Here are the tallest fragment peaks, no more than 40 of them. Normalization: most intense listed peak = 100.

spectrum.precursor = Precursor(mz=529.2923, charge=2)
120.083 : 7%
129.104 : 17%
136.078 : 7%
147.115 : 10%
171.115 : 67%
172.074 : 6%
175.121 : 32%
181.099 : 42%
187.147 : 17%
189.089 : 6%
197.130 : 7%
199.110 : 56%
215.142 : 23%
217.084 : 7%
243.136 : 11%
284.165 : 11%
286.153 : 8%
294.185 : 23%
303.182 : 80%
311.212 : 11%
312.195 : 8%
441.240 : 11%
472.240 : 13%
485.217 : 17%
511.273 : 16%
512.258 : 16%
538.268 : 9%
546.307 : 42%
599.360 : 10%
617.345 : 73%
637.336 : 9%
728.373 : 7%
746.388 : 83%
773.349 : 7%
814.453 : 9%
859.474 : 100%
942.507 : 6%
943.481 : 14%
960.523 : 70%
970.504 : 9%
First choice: PTLEAGQSVR
Reliability: 0.99
Close rivals: none close
Intensity explained: 69%
Bond coverage: 6 of 9
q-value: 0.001
Measured neutral mass: 1056.570 Da
Explained peaks:
m/z 171.115: a(2)
m/z 175.121: y(1)
m/z 181.099: b(2)-H2O
m/z 187.147: internal TL-CO
m/z 197.130: internal TL-H2O
m/z 199.110: b(2)
m/z 215.142: internal TL
m/z 243.136: internal LE
m/z 294.185: b(3)-H2O
m/z 312.195: b(3)
m/z 441.240: b(4)
m/z 546.307: y(5)
m/z 617.345: y(6)
m/z 728.373: y(7)-H2O
m/z 746.388: y(7)
m/z 859.474: y(8)
m/z 942.507: y(9)-H2O
m/z 960.523: y(9)

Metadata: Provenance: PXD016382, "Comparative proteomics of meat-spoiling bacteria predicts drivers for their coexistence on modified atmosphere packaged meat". The sample: material: bacterial cells; medium: meat simulation medium; time: exponential growth phase. Enzyme: trypsin. Instrument: Q Exactive HF-X; fragmentation: HCD.